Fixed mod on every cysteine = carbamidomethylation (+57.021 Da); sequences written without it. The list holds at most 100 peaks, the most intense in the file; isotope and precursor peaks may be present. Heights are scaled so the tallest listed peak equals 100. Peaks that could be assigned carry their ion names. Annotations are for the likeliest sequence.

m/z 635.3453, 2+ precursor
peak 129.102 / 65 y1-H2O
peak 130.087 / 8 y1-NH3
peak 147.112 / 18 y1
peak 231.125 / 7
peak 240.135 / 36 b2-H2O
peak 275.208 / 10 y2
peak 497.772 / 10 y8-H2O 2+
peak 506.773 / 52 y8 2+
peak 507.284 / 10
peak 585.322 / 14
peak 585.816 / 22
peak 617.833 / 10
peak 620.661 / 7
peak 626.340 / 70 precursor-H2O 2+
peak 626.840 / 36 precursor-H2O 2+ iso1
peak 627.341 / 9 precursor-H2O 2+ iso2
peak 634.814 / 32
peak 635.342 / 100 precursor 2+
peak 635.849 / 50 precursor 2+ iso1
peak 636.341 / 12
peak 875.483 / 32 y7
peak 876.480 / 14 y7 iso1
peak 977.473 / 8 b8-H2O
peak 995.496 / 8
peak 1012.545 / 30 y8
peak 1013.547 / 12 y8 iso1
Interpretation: EKHTEQEIKK (prob. 90%)
Molecular formula: C54H92N16O19 | Precursor mass error: +2.8 ppm | Bonds covered: 4 of 9 | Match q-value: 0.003 | Neutral mass: 1268.676 Da | Residues the ladder does not order: E1-K2, T4-I8

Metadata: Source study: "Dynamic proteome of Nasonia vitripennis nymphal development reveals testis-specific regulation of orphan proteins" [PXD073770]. The sample material stems from Nasonia vitripennis. Protein cleavage by trypsin. The instrument used was Q Exactive HF.